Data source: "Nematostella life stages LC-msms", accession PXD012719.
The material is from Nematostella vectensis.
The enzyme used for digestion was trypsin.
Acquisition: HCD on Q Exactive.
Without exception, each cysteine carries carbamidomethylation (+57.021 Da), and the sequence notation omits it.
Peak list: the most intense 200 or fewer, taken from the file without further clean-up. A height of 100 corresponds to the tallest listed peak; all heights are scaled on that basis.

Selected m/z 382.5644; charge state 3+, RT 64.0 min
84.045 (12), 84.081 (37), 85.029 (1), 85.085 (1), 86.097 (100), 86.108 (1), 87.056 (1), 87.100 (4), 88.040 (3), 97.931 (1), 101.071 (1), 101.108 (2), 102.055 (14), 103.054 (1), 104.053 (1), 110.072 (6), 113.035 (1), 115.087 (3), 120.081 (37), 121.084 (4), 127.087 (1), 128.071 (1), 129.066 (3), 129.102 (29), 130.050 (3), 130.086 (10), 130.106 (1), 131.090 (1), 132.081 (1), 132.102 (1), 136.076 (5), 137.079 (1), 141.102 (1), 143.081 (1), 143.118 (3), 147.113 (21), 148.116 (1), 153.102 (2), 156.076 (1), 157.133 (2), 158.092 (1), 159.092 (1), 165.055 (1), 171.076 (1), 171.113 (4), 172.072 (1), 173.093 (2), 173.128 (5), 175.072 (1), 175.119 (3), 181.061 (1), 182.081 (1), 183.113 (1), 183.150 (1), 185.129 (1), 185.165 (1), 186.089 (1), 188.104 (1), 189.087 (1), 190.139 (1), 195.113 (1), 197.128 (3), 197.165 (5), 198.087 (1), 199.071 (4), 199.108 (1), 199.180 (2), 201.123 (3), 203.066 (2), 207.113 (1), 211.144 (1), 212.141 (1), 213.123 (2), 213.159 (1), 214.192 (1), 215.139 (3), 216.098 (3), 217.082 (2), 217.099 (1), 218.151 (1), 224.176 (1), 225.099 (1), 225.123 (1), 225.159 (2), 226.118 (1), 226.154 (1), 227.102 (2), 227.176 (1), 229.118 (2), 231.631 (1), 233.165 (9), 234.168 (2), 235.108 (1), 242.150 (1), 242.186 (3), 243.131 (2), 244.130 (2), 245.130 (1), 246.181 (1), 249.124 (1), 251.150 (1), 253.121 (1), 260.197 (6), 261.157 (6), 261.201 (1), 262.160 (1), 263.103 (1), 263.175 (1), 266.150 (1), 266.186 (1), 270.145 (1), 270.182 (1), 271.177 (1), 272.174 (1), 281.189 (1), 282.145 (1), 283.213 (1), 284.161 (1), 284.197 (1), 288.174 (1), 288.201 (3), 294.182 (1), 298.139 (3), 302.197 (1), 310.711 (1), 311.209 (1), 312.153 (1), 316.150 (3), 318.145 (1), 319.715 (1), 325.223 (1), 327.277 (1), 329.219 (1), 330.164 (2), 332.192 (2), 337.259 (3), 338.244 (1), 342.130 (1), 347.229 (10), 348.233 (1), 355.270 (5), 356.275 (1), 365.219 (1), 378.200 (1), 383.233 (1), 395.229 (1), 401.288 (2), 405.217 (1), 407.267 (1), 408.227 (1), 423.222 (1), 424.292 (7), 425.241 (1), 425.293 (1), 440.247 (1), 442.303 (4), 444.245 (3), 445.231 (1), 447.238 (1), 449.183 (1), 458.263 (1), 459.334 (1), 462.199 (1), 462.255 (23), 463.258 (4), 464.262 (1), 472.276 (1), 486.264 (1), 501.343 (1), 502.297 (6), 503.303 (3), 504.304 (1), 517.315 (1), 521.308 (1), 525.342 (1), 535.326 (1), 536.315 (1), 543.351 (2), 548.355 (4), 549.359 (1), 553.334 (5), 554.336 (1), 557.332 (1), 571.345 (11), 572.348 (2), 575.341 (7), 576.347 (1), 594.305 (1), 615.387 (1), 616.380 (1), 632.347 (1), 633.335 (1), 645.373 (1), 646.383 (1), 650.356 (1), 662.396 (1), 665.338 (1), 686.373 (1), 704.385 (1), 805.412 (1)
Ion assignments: y1 +K = 147.11, y2 +I = 260.20, y3 +S = 347.23, y4 +D = 462.26, y4^2 = 231.63, y5 +I = 575.34, y5^2 = 288.17, y6 +E = 704.39, b2 +KL = 242.19, b3 +L = 355.27, b4 +S = 442.30, b5 +E = 571.35, y1-H2O = 129.10, y1-NH3 = 130.09, y3-H2O = 329.22, y4-H2O = 444.25, y4-NH3 = 445.23, y5-H2O = 557.33, y6-H2O = 686.37, b2-H2O = 224.18, b2-NH3 = 225.16, b3-H2O = 337.26, b3-NH3 = 338.24, b4-H2O = 424.29, b5-H2O = 553.33, a1 = 101.11, a2 = 214.19, a3 = 327.28, a5 = 543.35, internal-LS-CO = 173.13, internal-DS-CO = 175.07, internal-LS-H2O = 183.11, internal-SE-CO = 189.09, internal-SE-H2O = 199.07, internal-LL-CO = 199.18, internal-LS = 201.12, internal-DS = 203.07, internal-SE = 217.08, internal-LL = 227.18, internal-ID = 229.12, internal-IDS-H2O = 298.14, internal-LSE-H2O = 312.15, internal-IDS = 316.15, internal-LSE = 330.16, immonium E-H2O = 84.05, immonium K-NH3 = 84.08, immonium L/I = 86.10, immonium D = 88.04, immonium E = 102.06, immonium K-NH3 isotope = 85.09, immonium L/I isotope = 87.10, y1-H2O isotope = 130.11, y1-NH3 isotope = 131.09, y1 isotope = 148.12, y2 isotope = 261.20, y3 isotope = 348.23, b3 isotope = 356.28, b4-H2O isotope = 425.29, y4 isotope = 463.26, y4 2nd isotope = 464.26, b5-H2O isotope = 554.34, b5 isotope = 572.35, y5 isotope = 576.35
Leading candidate: KLLSEIDSIK - high
Modifications: none
Chemical formula: C51H92N12O17
Calculated monoisotopic mass: 1144.6703 Da
Intensity explained: 63%
Cleavages seen: 8 of 9
Species: Nematostella vectensis
Stretches of unproven order: K1-L2